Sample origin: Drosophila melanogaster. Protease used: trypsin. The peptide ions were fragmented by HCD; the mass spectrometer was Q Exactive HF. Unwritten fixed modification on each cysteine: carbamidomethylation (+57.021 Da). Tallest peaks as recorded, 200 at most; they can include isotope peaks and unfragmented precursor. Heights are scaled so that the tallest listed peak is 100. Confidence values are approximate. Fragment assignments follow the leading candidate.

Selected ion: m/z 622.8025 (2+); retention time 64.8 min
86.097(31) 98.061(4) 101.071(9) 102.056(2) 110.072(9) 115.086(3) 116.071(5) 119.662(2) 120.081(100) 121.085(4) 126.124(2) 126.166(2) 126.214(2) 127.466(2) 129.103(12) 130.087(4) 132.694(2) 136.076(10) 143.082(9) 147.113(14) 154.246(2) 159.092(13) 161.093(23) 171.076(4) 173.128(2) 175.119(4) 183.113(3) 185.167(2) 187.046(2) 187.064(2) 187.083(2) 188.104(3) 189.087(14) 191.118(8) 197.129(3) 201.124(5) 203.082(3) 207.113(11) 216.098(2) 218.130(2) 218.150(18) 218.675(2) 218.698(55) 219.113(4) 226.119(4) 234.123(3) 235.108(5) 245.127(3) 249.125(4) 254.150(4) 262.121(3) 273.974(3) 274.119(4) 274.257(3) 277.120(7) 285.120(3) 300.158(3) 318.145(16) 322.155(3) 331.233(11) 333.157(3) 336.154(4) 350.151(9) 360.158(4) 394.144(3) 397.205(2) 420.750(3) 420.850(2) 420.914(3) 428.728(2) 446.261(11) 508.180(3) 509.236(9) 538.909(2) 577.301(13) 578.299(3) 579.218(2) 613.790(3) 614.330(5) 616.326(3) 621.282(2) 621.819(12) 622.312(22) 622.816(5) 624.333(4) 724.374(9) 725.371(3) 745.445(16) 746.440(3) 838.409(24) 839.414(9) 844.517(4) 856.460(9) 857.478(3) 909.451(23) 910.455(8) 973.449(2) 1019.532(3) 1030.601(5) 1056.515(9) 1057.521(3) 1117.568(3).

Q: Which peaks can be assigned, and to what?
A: y1 +K 147.113, y2 +A 218.150, y3 +I 331.233, y4 +D 446.261, y5 +M 577.301, y6 +F 724.374, y7 +N 838.409, y8 +A 909.451, y9 +F 1056.515, b2 +TS 189.087, b3 +F 336.154, y1-H2O 129.103, y1-NH3 130.087, y2-NH3 201.124, b2-H2O 171.076, b3-H2O 318.145, a2 161.093, precursor-H2O++ 613.790, int FA-CO 191.118, int SF-CO 207.113, int FA 219.113, int SF 235.108, int DIA 300.158, int FAN 333.157, int MDI 360.158, int FMD 394.144, Imm-L/I 86.097, Imm-F 120.081, Imm-F M+1 121.085, y5 M+1 578.299, y6 M+1 725.371, y7 M+1 839.414, y8 M+1 910.455, y9 M+1 1057.521

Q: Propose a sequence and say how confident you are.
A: {"TSFANFMDIAK": "confident"}

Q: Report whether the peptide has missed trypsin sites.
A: Zero.

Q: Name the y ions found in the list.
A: y1, y2, y3, y4, y5, y6, y7, y8 and y9.